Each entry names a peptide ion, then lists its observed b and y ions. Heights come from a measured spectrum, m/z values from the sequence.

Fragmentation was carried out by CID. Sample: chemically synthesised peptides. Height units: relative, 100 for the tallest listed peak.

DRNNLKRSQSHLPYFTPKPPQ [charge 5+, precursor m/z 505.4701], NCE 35
147.076 1 y1
235.142 1 y4++
244.129 1 y2
272.135 1 b2
283.668 29 y5++
299.839 1 b7+++
307.156 1 b5++
334.192 1 y6++
341.182 6 y3
371.535 1 b9+++
386.178 1 b3
407.727 4 y7++
449.254 1 b7++
469.277 6 y4
471.250 4 y12+++
483.927 59 b12+++
500.221 1 b4
516.278 3 b13+++
537.785 3 y9++
566.330 89 y5
570.633 100 b14+++
594.327 2 y10++
600.316 2 b10++
613.305 1 b5
637.679 1 y16+++
662.856 1 y11++
667.377 12 y6
668.845 6 b11++
706.372 1 y12++
713.388 1 y18+++
725.387 7 b12++
728.387 1 b18+++
741.400 1 b6
751.403 1 y19+++
760.738 1 b19+++
770.401 1 y13++
793.089 1 b20+++
803.436 1 y20+++
814.446 3 y7
855.445 1 b14++
897.501 1 b7
928.979 1 b15++
977.509 1 y8
979.503 1 b16++

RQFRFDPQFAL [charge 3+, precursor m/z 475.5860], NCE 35
203.139 5 y2
216.621 1 b3++
285.167 1 b2
350.207 2 y3
368.206 1 b5++
425.720 4 b6++
432.235 78 b3
538.275 11 b8++
570.795 1 y9++
575.319 1 y5
588.336 1 b4
611.809 42 b9++
634.825 1 y10++
647.328 100 b10++
690.346 1 y6
837.414 1 y7
850.432 1 b6

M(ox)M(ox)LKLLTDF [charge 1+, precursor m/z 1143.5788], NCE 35
382.161 1 y3
408.162 9 b3
495.245 2 y4
536.257 16 b4
608.329 4 y5
649.341 25 b5
736.424 21 y6
762.425 53 b6
849.508 17 y7
863.473 38 b7
978.500 100 b8
996.543 7 y8

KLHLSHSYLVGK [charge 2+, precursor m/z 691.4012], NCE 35
204.134 12 y2
242.186 4 b2
303.203 19 y3
333.695 1 y6++
379.245 12 b3
402.224 1 y7++
402.230 1 b7++
416.287 12 y4
445.740 1 y8++
483.761 6 b8++
492.329 25 b4
502.282 5 y9++
540.303 34 b9++
570.812 93 y10++
579.350 19 y5
579.361 19 b5
589.838 53 b10++
618.348 33 b11++
627.354 100 y11++
666.382 22 y6
716.420 10 b6
803.441 31 y7
803.452 31 b7
890.473 74 y8
966.516 12 b8
1003.557 43 y9
1079.600 29 b9
1140.616 18 y10
1178.668 54 b10
1235.690 10 b11
1253.700 9 y11

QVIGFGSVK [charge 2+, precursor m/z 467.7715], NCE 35
147.113 2 y1
228.134 11 b2
246.181 2 y2
333.213 4 y3
341.218 5 b3
354.208 78 y7++
390.235 100 y4
398.240 1 b4
403.742 1 y8++
537.303 13 y5
545.308 1 b5
594.325 78 y6
602.330 1 b6
689.362 1 b7
707.409 48 y7
788.430 1 b8
806.477 1 y8

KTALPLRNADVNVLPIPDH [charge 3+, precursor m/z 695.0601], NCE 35
230.150 1 b2
241.124 1 y4++
256.166 1 b5++
271.104 2 y2
289.650 1 y5++
301.187 1 b3
346.192 1 y6++
368.156 53 y3
414.271 4 b4
447.780 1 b8++
481.241 3 y4
483.298 1 b9++
502.282 1 y9++
511.324 1 b5
540.812 12 b10++
578.293 44 y5
590.346 11 b11++
595.314 2 y11++
624.408 3 b6
647.367 12 b12++
652.336 12 y12++
696.902 2 b13++
730.386 4 y13++
753.444 92 b14++
780.509 2 b7
786.928 1 y14++
790.446 4 y7
801.970 13 b15++
835.455 36 y15++
858.512 67 b16++
891.997 5 y16++
894.552 1 b8
904.489 6 y8
907.038 3 b17++
927.515 21 y17++
964.552 29 b18++
978.039 100 y18++
1003.557 9 y9
1080.616 3 b10
1118.584 1 y10
1179.684 2 b11
1189.621 1 y11
1293.727 1 b12
1303.664 2 y12
1392.796 1 b13
1459.765 1 y13
1505.880 2 b14
1572.849 1 y14
1716.017 1 b16

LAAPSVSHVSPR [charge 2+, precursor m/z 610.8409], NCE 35
175.119 1 y1
185.128 2 b2
256.166 3 b3
272.172 3 y2
353.218 1 b4
359.204 9 y3
382.208 1 b8++
391.219 2 y7++
431.743 1 b9++
434.735 3 y8++
440.250 2 b5
458.272 5 y4
475.259 1 b10++
483.262 100 y9++
518.780 55 y10++
539.319 2 b6
554.299 7 y11++
595.331 6 y5
626.351 1 b7
682.363 16 y6
763.410 3 b8
781.432 4 y7
862.478 8 b9
868.464 4 y8
949.510 3 b10
965.516 18 y9
1036.553 3 y10
1046.563 1 b11
1107.591 1 y11

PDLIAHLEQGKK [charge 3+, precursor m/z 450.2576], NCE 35
138.108 1 y2++
147.113 8 y1
166.618 1 y3++
213.087 25 b2
230.648 1 y4++
275.208 1 y2
324.179 28 b6++
326.171 13 b3
332.229 3 y3
351.711 10 y6++
380.721 9 b7++
420.240 10 y7++
439.255 6 b4
445.243 3 b8++
455.759 6 y8++
460.288 6 y4
509.272 4 b9++
510.292 8 b5
512.301 20 y9++
537.783 4 b10++
568.843 98 y10++
589.330 18 y5
601.830 39 b11++
626.356 100 y11++
647.351 16 b6
702.414 22 y6
760.435 3 b7
839.473 3 y7
889.478 5 b8
910.510 3 y8
1017.536 5 b9
1023.595 1 y9
1074.558 5 b10

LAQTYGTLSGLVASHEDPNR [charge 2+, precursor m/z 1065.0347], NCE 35
313.187 1 b3
386.215 76 y3
414.235 4 b4
501.242 16 y4
569.286 2 y10++
577.298 1 b5
630.284 17 y5
634.320 3 b6
641.313 5 y12++
735.367 9 b7
748.379 4 y14++
750.396 3 b15++
767.343 38 y6
776.889 9 y15++
848.451 9 b8
854.375 65 y7
858.421 15 y16++
872.431 12 b17++
908.945 22 y17++
925.412 96 y8
935.483 26 b9
992.505 14 b10
1008.493 22 y19++
1024.481 99 y9
1105.589 12 b11
1137.565 18 y10
1194.586 78 y11
1204.657 12 b12
1275.694 10 b13
1281.618 75 y12
1362.726 7 b14
1394.702 35 y13
1495.750 18 y14
1499.785 14 b15
1552.771 54 y15
1628.828 22 b16
1715.835 14 y16
1743.855 100 b17
1816.882 5 y17
1840.908 3 b18
1944.941 1 y18
1954.950 6 b19

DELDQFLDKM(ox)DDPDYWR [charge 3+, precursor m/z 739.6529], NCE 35
245.077 12 b2
320.148 2 y4++
358.161 11 b3
361.198 10 y2
368.674 34 y5++
426.188 5 y6++
473.188 10 b4
524.262 75 y3
557.219 13 y8++
601.246 14 b5
621.266 35 y9++
626.282 33 b10++
639.289 19 y4
678.780 24 y10++
683.795 27 b11++
735.322 1 y11++
736.341 4 y5
748.315 7 b6
808.856 18 y12++
847.349 8 b14++
851.368 23 y6
861.399 17 b7
872.885 21 y13++
928.880 12 b15++
930.399 70 y14++
966.395 29 y7
976.426 16 b8
986.941 100 y15++
1021.920 11 b16++
1051.462 4 y16++
1104.521 13 b9
1113.431 5 y8
1241.526 1 y9
1251.556 3 b10
1366.583 1 b11
1481.610 11 b12

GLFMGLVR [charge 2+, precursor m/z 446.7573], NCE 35
171.113 17 b2
175.119 15 y1
274.187 16 y2
288.170 1 y5++
318.181 53 b3
361.705 100 y6++
387.271 10 y3
418.247 4 y7++
444.293 1 y4
506.243 8 b5
575.333 57 y5
619.327 11 b6
718.396 13 b7
722.402 81 y6
835.486 1 y7

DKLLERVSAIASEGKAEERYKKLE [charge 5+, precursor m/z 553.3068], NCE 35
173.116 1 y4+++
179.110 1 b3++
195.123 5 y3++
227.471 8 y5+++
244.129 12 b2
252.485 2 b6+++
259.171 3 y4++
261.145 25 y2
279.504 1 y6+++
285.508 1 b7+++
300.174 1 b5++
314.519 3 b8+++
322.519 5 y7+++
338.198 1 b9+++
357.213 9 b3
378.224 3 b6++
389.212 8 y9+++
389.239 8 y3
418.753 11 y6++
431.910 4 y10+++
450.917 100 y11+++
470.297 5 b4
471.274 6 b8++
483.274 51 y7++
493.932 9 y12+++
506.793 19 b9++
517.334 9 y4
522.942 24 y13+++
533.302 21 b15+++
546.621 6 y14+++
547.796 1 y8++
556.981 1 b16+++
563.335 5 b10++
583.314 35 y9++
584.316 17 y15+++
598.854 24 b11++
599.995 20 b17+++
607.995 7 y16+++
637.006 10 y17+++
642.370 14 b12++
643.009 12 b18+++
675.872 77 y11++
680.398 15 y5
706.891 48 b13++
735.402 7 b14++
740.394 12 y12++
749.397 2 b20+++
755.441 19 b6
765.076 9 y20+++
783.910 18 y13++
799.449 3 b15++
802.771 6 y21+++
819.428 20 y14++
834.794 1 b22+++
836.499 2 y6
840.466 4 y22+++
854.509 3 b7
872.489 2 b23+++
875.970 3 y15++
899.489 1 b17++
911.489 2 y16++
941.541 1 b8
965.541 2 y7
1004.539 1 y18++
1012.579 1 b9
1082.590 1 y19++
1094.584 1 y8
1123.592 1 b20++
1125.663 1 b10
1147.111 1 y20++
1165.621 1 y9
1187.640 1 b21++
1196.700 1 b11
1203.653 1 y21++
1283.732 1 b12
1293.716 1 y10
1308.229 1 b23++